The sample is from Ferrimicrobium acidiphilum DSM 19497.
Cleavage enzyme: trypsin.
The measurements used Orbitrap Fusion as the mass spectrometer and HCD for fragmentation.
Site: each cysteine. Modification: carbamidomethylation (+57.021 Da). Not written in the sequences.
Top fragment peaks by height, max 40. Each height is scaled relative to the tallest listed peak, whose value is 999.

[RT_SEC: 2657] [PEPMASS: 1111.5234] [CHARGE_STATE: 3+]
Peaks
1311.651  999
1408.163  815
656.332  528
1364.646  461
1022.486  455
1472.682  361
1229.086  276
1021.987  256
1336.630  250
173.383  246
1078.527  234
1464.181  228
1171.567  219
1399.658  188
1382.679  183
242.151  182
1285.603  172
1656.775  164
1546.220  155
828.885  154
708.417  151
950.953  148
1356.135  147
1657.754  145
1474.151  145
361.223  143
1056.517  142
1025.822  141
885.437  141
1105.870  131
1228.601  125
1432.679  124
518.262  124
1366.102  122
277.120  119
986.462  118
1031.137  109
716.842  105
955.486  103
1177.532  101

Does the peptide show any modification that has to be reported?
No modification to report.

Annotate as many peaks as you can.
  708.42 y6
  955.49 y8 +SC
  1056.52 y9 +T
  1311.65 y12 +PGT
  656.33 y12++
  1382.68 y13 +A
  1656.78 y15 +NC
  828.89 y15++
  885.44 y16++ +L
  950.95 y17++ +M
  986.46 y18++ +A
  1021.99 y19++ +A
  1078.53 y20++ +I
  1171.57 y21++ +W
  1228.60 y22++ +N
  1285.60 y23++ +N
  1364.65 y25++ +GT
  1408.16 y26++ +S
  1472.68 y27++ +E
  1546.22 y28++ +F
  242.15 b3 +AGI
  518.26 b5 +FE
  1177.53 b11
  1432.68 b14 +IAA
  1356.14 y25-NH3++
  1399.66 y26-NH3++
  1464.18 y27-NH3++
  277.12 internal FE
  1022.49 y19++ isotope

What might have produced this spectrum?
AGIFESGTNNWIAAMLNCAPGTTSCPSHLVR (very high, 99%)

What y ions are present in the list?
y6, y8, y9, y12, y13, y15, y16, y17, y18, y19, y20, y21, y22, y23, y25, y26, y27 and y28.

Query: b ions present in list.
b3, b5, b11 and b14.

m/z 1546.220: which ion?
m/z 1546.220 is labelled y28++, which refers to the last 28 residues (FESGTNNWIAAMLNCAPGTTSCPSHLVR), charge 2+.

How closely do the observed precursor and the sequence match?
The calculated m/z equals 1111.5252; accordingly, the error equals -1.6 ppm.